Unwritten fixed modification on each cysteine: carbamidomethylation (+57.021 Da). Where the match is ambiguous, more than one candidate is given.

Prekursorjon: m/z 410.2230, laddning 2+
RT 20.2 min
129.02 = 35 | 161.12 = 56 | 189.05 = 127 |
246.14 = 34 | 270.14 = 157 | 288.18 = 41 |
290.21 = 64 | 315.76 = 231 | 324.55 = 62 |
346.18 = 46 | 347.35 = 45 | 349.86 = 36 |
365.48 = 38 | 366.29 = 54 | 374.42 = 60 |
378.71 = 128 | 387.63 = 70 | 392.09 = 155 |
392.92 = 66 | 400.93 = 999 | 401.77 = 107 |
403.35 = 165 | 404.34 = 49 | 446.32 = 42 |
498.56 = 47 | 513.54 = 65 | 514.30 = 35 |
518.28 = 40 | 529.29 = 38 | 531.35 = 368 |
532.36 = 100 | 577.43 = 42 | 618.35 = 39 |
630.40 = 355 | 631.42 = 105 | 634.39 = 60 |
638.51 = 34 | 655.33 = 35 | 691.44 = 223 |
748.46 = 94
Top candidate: AGGGMVTVK (99%)
Mods: none | Mass error: -0.7 ppm | Share of listed intensity explained: 34% | Backbone bonds with an ion: 6 of 8 | Source protein: Nucleoid-associated protein YaaK (yaaK, P24281) | Neutral mass: 818.431 Da | Termini: one end was not made by the enzyme
Peak identities: y2 (246.14), parent-H2O 2+ (400.93), y4 (446.32), y5 (577.43), y6 (634.39), b8-H2O (655.33), y7 (691.44), y8 (748.46)

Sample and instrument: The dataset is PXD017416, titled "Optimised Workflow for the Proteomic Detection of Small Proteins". Sample: Bacillus subtilis subsp. subtilis str. 168. Experimental condition: strain: 168 trp+; material: cells; extract: trypsin digest; method: LTQ Orbitrap Elite, CID. Peptides were produced with trypsin as the protease. Fragmentation method: CID. Expect fragment mass errors of up to 0.5 m/z.